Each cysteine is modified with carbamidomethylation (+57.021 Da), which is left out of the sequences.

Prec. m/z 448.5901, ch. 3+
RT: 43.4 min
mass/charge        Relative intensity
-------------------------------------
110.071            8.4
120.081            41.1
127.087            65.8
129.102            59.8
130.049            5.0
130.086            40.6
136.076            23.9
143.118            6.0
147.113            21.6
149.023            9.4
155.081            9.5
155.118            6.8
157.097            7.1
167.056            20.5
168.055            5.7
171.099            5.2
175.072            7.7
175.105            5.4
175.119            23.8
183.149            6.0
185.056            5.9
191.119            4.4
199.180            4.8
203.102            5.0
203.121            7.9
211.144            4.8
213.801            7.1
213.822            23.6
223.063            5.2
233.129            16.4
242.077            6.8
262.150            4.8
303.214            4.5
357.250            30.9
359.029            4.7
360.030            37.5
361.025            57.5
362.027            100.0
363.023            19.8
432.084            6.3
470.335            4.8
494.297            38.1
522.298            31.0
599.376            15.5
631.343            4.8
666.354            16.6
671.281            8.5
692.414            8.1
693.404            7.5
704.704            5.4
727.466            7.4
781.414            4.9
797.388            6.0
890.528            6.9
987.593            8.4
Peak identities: 147.113 (y1); 357.250 (y3); 470.335 (y4); 599.376 (y5); 727.466 (y6); 890.528 (y7); 987.593 (y8); 494.297 (y8^2); 155.081 (b2); 129.102 (y1-H2O); 130.086 (y1-NH3); 127.087 (a2); 631.343 (internal PYKEL); 136.076 (Y immonium)
Best hit: GPTTPYKELPLK
Match probability: 99%
Molecular formula: C63H102N14O18 | Monoisotopic mass: 1342.7497 Da | Error: -0.9 ppm | Bond coverage: 8 of 11 | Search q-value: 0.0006 | Source protein: Uncharacterized protein (DPMN_118122, A0A9D4JN80) | Location: 1858-1869 | Protein's organism: Dreissena polymorpha | Order not shown by the fragments: G1-P2, P10-L11

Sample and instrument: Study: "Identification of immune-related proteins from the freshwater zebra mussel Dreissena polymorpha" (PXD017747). Organism(s): Dreissena polymorpha. Peptides were produced with trypsin as the protease. Which instrument? Q Exactive HF.